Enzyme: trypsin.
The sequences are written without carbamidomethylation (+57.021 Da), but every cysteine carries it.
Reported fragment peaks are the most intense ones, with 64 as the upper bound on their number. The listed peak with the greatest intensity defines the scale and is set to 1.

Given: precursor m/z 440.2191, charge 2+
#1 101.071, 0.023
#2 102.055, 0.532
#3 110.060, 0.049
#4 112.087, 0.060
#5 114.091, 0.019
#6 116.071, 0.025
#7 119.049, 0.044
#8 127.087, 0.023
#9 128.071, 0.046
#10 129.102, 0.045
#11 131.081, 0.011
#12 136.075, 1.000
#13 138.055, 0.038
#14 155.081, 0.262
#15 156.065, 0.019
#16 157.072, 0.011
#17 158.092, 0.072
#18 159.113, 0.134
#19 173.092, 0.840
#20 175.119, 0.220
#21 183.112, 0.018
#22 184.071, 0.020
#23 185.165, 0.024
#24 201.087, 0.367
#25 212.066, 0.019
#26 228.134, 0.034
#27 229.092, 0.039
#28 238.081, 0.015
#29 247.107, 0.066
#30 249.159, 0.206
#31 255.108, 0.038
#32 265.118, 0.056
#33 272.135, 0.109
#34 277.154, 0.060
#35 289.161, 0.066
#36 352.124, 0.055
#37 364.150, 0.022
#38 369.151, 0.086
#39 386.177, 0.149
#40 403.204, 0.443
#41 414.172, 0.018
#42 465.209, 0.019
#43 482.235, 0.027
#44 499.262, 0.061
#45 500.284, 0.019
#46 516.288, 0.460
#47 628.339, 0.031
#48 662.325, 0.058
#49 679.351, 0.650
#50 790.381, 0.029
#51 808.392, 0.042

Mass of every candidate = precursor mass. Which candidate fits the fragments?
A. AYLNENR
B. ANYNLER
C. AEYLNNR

Candidate C.

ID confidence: 0.99
Fragment assignments: 136.075 Imm-Y, 173.092 a2, 679.351 y5, 102.055 Imm-E, 516.288 y4, 403.204 y3, 201.087 b2, 175.119 y1, 249.159 internal-YL-CO, 386.177 y3-NH3, 272.135 y2-NH3, 158.092 y1-NH3, 289.161 y2, 499.262 y4-NH3, 112.087 Imm-R-NH3, 277.154 internal-YL, 662.325 y5-NH3, 808.392 y6, 229.092 internal-NN, 228.134 internal-LN, 790.381 y6-H2O, 364.150 b3